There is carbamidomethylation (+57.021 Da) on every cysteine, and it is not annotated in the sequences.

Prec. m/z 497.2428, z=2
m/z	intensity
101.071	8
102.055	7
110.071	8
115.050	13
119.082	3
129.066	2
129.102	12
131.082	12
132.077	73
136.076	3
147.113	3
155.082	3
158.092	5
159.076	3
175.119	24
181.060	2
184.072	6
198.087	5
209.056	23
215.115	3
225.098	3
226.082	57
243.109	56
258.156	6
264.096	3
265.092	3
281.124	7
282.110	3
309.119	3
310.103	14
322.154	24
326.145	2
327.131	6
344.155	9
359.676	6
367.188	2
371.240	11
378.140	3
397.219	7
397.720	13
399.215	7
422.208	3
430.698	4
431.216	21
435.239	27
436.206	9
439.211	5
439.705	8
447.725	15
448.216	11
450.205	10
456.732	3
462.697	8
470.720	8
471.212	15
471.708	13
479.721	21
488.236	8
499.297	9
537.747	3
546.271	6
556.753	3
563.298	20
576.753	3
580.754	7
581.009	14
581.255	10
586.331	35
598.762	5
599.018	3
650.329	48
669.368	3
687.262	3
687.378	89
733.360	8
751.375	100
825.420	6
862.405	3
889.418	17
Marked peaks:
immonium Q	101.071
y1-NH3+	158.092
y1+	175.119
a2+	215.115
b2-H2O+	225.098
b2-NH3+	226.082
b2+	243.109
y2-CH4SO+	258.156
y2+	322.154
b3-H2O+	326.145
b3-NH3+	327.131
b3+	344.155
y6-H2O++	367.188
y3-CH4SO+	371.240
y7-H2O++	431.216
y3+	435.239
precursor-H2O++	488.236
y4-CH4SO+	499.297
y4-NH3+	546.271
y4+	563.298
y5-CH4SO+	586.331
y5+	650.329
y6-CH4SO+	687.378
y6-H2O+	733.360
y6+	751.375
y7-NH3+	862.405
Interpretation: NQTSQLM(+15.99)R
ID confidence: almost certain
Could also be: none
Chemical formula: C38H68N14O15S
Calculated monoisotopic mass: 992.4709 Da
Precursor mass error: +0.1 ppm
Share of listed intensity explained: 56%
Bonds covered: 6 of 7
Order not fixed by the main ion series: N1-Q2

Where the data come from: Biological source: Toxoplasma gondii RH. The sample: strain: RH Δku80 TATi; material: tachyzoites; treatment: biotin; dose: 150 µM; time: 24 h; medium: ED1 medium in human foreskin fibroblasts; extract: streptavidin pulldown. For digestion, trypsin was used. Acquisition was done on Q Exactive.